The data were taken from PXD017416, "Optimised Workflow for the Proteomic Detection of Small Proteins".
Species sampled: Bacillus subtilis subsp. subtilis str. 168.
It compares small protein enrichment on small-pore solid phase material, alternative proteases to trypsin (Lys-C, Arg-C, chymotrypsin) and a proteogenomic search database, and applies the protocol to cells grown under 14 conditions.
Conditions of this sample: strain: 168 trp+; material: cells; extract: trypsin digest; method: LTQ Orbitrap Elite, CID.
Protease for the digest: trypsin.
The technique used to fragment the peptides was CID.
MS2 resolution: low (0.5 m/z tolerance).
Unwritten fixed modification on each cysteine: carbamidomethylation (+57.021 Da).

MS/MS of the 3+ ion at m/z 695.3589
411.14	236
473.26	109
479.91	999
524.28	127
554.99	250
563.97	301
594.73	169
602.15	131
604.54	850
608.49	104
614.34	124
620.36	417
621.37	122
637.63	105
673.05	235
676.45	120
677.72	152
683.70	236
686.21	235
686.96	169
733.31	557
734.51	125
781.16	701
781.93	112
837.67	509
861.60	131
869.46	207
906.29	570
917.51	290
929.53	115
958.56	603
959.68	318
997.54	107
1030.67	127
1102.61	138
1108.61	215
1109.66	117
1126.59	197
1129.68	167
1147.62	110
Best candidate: CIHLSEEKEPQIFNAIR [99%]
Molecular formula: C91H146N26O28S
Calculated monoisotopic mass: 2083.0521 Da
Intensity explained: 75%
Backbone bonds with an ion: 12 of 16
Taxon: Bacillus subtilis
Fragment ions:
411.14	236 b3
473.26	109 y4
479.91	999 y8++
524.28	127 b4
554.99	250 b9-H2O++
563.97	301 b9++
594.73	169 none
602.15	131 none
604.54	850 y15+++
608.49	104 y10++
614.34	124 none
620.36	417 y5
621.37	122 y5 iso1
637.63	105 b16+++
673.05	235 y11++
676.45	120 b11++
677.72	152 none
683.70	236 none
686.21	235 none
686.96	169 none
733.31	557 y6
734.51	125 y6 iso1
781.16	701 y13++
781.93	112 none
837.67	509 y14++
861.60	131 y7
869.46	207 b7
906.29	570 y15++
917.51	290 none
929.53	115 none
958.56	603 y8
959.68	318 y8 iso1
997.54	107 b8
1030.67	127 none
1102.61	138 none
1108.61	215 none
1109.66	117 none
1126.59	197 b9
1129.68	167 none
1147.62	110 none